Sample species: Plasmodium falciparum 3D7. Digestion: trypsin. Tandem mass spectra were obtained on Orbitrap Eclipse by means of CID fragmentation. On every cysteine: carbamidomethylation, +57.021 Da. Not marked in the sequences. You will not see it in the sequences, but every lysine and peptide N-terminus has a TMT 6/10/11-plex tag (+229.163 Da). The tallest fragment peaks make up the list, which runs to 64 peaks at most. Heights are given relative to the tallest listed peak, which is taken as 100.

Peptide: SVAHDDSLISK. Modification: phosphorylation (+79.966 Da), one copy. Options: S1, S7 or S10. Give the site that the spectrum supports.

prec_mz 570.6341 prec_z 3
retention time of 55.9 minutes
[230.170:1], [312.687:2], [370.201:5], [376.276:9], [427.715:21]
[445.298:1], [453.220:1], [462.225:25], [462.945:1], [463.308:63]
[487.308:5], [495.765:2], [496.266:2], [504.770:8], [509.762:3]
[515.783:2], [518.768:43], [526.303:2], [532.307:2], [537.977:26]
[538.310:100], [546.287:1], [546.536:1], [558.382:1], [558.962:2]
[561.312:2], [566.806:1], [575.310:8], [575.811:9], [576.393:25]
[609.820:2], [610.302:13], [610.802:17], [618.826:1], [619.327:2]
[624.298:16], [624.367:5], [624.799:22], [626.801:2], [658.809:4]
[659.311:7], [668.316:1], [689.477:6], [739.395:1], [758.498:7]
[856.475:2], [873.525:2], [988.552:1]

Take y2 at 463.308, y3 at 576.393 and b9^2 at 624.298: this evidence fits S7 and not S10. S7 accounts for b5^2 at 370.201, b6^2 at 427.715 and b3 at 487.308, which S1 cannot do. The modification is on S7: SVAHDDS(ph)LISK.

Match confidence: very strong
Fragment annotation:
463.308: y2
518.768: b8-98^2
537.977: parent-98^3
462.225: b7-98^2
576.393: y3
624.799: b9^2+i
427.715: b6^2
624.298: b9^2
575.811: b9-98^2+i
376.276: y1
575.310: b9-98^2
758.498: y5-98
659.311: b10-18^2+i
689.477: y4
370.201: b5^2
487.308: b3
624.367: b4
658.809: b10-18^2
312.687: b4^2
856.475: y5
873.525: y6-98
988.552: y7-98
558.382: y3-18
739.395: b5
618.826: b10-98^2
230.170: tag ion
445.298: y2-18